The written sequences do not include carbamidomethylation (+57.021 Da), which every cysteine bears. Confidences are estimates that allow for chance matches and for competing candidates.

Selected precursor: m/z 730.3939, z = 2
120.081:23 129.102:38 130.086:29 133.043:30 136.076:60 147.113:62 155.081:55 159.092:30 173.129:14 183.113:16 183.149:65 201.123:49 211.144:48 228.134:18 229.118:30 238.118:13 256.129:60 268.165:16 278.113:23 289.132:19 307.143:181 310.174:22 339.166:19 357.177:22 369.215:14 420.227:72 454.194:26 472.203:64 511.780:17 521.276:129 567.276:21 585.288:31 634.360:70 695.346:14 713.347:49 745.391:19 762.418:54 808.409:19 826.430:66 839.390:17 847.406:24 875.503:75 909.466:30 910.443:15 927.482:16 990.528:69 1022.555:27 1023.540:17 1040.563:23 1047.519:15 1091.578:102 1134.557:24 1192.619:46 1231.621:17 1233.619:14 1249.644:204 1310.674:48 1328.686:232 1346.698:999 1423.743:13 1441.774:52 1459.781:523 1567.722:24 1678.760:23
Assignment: IPGTTDLQITLCK
ID confidence: high, 99%
Mods: only the fixed ones | Chemical formula: C63H110N16O21S | Calculated mass: 1458.7752 Da | Share of listed intensity explained: 84% | Bonds covered: 12 of 12 | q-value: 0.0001 | Precursor neutral mass: 1458.773 Da | Residues the ladder does not order: none
Assigned peaks:
ion	m/z
y(12)	1346.698
p	1459.781
y(12)-H2O	1328.686
y(11)	1249.644
y(2)	307.143
y(4)	521.276
y(9)	1091.578
y(7)	875.503
y(3)	420.227
y(5)	634.360
y(8)	990.528
b(8)	826.430
a(2)	183.149
internal-PGTTD	472.203
y(1)	147.113
internal-PGT	256.129
internal-PG	155.081
y(6)	762.418
internal-DL-CO	201.123
b(2)	211.144
y(10)	1192.619
y(1)-H2O	129.102
b(6)	585.288
C(cam) immonium	133.043
internal-DL	229.118
y(1)-NH3	130.086
b(10)-H2O	1022.555
b(10)	1040.563
internal-DLQ	357.177
b(6)-H2O	567.276
y(6)-NH3	745.391
y(2)-H2O	289.132
b(10)-NH3	1023.540
b(3)	268.165
b(4)	369.215
internal-PGT-H2O	238.118

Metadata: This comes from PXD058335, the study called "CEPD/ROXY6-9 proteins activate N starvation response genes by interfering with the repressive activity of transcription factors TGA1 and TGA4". Sampled organism(s): Arabidopsis thaliana. Recorded for this sample: strain: Col-0; material: root; treatment: biotin 150 µM, 1 h; extract: streptavidin pull-down of biotinylated proteins. The sample was digested using trypsin. Acquired on Q Exactive HF. Processing: isotope clusters collapsed and converted to charge 1; other peaks left as measured.